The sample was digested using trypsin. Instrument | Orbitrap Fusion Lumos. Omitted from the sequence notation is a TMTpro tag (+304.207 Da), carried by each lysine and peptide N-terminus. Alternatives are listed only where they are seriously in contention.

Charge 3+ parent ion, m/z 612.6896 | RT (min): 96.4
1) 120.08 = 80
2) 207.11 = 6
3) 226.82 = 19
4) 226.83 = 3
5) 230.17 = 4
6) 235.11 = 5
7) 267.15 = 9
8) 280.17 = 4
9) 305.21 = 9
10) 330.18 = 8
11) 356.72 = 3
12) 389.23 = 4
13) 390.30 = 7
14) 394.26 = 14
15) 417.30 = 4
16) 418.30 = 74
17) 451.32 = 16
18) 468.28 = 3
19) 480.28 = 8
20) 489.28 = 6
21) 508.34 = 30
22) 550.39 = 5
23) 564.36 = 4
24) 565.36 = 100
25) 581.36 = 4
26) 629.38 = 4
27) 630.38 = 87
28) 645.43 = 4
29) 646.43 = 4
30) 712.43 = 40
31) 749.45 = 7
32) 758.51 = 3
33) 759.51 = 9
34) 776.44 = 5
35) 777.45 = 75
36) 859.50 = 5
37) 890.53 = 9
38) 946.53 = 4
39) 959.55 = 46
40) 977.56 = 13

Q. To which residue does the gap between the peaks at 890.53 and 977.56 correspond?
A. Gap: 87.03 | Match: serine (S) | Residue mass: 87.03

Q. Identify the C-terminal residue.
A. K (lysine).

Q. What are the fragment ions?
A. y1 451.32, y2 508.34, y3 565.36, y4 712.43, y4++ 356.72, y5 859.50, y6 946.53, b1 418.30, b3 630.38, b4 777.45, b5 890.53, b6 977.56, b6-H2O 959.55, a1 390.30, a4 749.45, int. SF-CO 207.11, int. SF 235.11, immonium F 120.08, intact tag 305.21

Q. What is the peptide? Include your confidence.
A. LPDFLSFFGGK (99%)

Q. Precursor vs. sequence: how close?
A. Since the calculated m/z is 612.6899, the error works out to -0.5 ppm.

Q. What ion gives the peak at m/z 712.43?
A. m/z 712.43: y4, the last 4 residues (FGGK), charge 1+.

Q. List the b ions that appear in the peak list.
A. b1, b3, b4, b5 and b6.

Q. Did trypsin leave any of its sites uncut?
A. Count: 0.